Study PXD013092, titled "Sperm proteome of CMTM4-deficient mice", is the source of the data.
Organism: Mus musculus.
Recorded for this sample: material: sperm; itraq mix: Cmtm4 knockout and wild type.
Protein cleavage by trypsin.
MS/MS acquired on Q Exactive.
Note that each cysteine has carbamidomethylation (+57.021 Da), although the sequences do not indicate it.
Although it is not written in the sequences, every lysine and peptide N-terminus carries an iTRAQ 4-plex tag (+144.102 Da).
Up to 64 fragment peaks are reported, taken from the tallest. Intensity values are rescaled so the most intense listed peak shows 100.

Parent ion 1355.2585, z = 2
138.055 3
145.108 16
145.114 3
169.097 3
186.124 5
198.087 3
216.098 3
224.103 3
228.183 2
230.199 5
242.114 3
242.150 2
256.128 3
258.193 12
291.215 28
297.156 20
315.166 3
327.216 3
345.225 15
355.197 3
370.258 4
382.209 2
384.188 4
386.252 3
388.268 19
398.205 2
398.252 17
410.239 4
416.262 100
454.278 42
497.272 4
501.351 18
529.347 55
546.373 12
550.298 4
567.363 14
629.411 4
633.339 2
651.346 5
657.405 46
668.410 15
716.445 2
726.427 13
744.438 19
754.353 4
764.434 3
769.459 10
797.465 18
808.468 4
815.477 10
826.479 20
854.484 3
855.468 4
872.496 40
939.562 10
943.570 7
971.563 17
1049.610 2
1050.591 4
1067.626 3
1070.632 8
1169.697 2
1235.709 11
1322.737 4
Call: ISALQSAGVVVSMSPAQLGTTIYK (prob. 99%)
Modified residues: only the fixed ones
Protein match: Succinate--CoA ligase [ADP/GDP-forming] subunit alpha, mitochondrial (Suclg1, Q9WUM5)
Location: 315-338
Order not shown by the fragments: S12-M13, P15-A16
Ions assigned:
intact tag	145.108
int PA	169.097
int QS-H2O	198.087
int QS	216.098
a1	230.199
int LQ	242.150
int SPA	256.128
b1	258.193
y1	291.215
int PAQ	297.156
int SAGV	315.166
b2-H2O	327.216
b2	345.225
int SPAQ	384.188
a3	388.268
b3-H2O	398.252
int PAQL	410.239
b3	416.262
y2	454.278
a4	501.351
b4	529.347
y3	567.363
a5	629.411
b5	657.405
y4	668.410
a6	716.445
b6-H2O	726.427
b6	744.438
y5	769.459
b7-H2O	797.465
y6-H2O	808.468
b7	815.477
y6	826.479
b8-H2O	854.484
b8-NH3	855.468
b8	872.496
y7	939.562
a9	943.570
b9	971.563
y8-H2O	1049.610
y8-NH3	1050.591
y8	1067.626
b10	1070.632
b11	1169.697
y10	1235.709
y11	1322.737